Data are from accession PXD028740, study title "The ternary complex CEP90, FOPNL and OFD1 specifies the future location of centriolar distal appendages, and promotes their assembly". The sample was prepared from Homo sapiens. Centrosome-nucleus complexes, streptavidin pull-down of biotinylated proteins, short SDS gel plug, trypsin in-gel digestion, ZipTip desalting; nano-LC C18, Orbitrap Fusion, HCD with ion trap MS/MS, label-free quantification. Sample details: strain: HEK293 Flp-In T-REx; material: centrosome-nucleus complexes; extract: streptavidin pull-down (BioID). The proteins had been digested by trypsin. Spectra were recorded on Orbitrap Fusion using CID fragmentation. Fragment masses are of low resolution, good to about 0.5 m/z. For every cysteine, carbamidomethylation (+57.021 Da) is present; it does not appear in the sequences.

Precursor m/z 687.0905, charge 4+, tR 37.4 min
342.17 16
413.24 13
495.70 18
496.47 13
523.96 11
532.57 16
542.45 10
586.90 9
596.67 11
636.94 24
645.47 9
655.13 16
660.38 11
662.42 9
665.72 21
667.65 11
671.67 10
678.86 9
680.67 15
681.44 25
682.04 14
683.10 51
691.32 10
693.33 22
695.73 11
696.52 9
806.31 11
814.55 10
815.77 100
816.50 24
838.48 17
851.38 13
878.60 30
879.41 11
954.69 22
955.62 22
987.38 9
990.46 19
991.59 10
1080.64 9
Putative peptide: KQKPQEVPQEN(deam)GM(ox)EDPSISFSKPK
Estimated probability: 75%
Alternative assignments: something unlisted (25%)
Measured neutral mass: 2744.333 Da
Ion assignments:
693.33	y6
806.31	y7
990.46	y9
495.70	y9^2
691.32	y12^2
954.69	y17^2
838.48	b7
532.57	b9^2
596.67	b10^2
878.60	b15^2
991.59	y9 13C